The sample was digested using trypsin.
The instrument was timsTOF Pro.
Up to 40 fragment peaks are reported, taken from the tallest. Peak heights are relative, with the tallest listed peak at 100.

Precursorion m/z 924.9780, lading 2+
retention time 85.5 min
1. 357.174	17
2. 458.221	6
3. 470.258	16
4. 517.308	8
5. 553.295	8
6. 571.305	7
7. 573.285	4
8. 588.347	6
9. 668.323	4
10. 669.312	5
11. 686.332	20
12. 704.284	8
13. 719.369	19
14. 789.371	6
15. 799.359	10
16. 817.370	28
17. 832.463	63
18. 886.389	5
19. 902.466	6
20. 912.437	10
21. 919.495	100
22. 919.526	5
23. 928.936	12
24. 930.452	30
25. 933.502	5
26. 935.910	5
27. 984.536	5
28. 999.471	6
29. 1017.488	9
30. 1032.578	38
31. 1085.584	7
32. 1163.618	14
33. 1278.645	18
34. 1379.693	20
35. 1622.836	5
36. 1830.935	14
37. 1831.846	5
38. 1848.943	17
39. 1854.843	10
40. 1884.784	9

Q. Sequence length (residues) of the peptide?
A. Number of residues: 16.

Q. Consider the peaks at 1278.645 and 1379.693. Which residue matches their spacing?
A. The separation is 101.048, consistent with threonine (T) at residue mass 101.048.

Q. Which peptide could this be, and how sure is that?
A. IDQLTDMISPFATQIR
Match probability: 99%

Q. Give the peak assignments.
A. {"517.308": "y4", "588.347": "y5", "832.463": "y7", "919.495": "y8", "1032.578": "y9", "1163.618": "y10", "1278.645": "y11", "1379.693": "y12", "357.174": "b3", "470.258": "b4", "571.305": "b5", "686.332": "b6", "817.370": "b7", "930.452": "b8", "1017.488": "b9", "902.466": "y8-17", "553.295": "b5-18", "668.323": "b6-18", "799.359": "b7-18", "912.437": "b8-18", "999.471": "b9-18", "789.371": "a7", "1848.943": "precursor", "458.221": "int DQLT"}

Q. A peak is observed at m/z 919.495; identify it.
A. mz=919.495; ion=y8; description=the last 8 residues (SPFATQIR), charge 1+